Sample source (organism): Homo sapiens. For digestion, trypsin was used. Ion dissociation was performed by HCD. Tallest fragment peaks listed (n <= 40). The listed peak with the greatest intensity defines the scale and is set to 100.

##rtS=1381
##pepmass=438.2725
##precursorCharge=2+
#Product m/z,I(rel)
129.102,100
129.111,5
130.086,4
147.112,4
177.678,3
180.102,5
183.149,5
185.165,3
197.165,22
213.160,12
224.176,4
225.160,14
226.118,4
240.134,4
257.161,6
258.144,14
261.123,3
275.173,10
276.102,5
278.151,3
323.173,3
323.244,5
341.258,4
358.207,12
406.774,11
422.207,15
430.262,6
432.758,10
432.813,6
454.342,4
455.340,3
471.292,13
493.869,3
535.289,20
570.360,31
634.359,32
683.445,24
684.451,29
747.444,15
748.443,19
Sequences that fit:
  KLVLM(ox)QK - 99%
PTMs: oxidation on M5
Calculated monoisotopic mass: 874.5310 Da
Error: -0.6 ppm
Share of listed intensity explained: 67%
Order not shown by the fragments: none
Ions assigned: y_1-H2O at 129.102, y_1-NH3 at 130.086, y_1 at 147.112, b_2-H2O at 224.176, b_2-NH3 at 225.160, y_2-H2O at 257.161, y_2-NH3 at 258.144, y_2 at 275.173, b_3-H2O at 323.244, b_3 at 341.258, y_3-CH4SO at 358.207, y_3 at 422.207, b_4 at 454.342, y_4-CH4SO at 471.292, y_4 at 535.289, y_5-CH4SO at 570.360, y_5 at 634.359, y_6-CH4SO at 683.445, y_6 at 747.444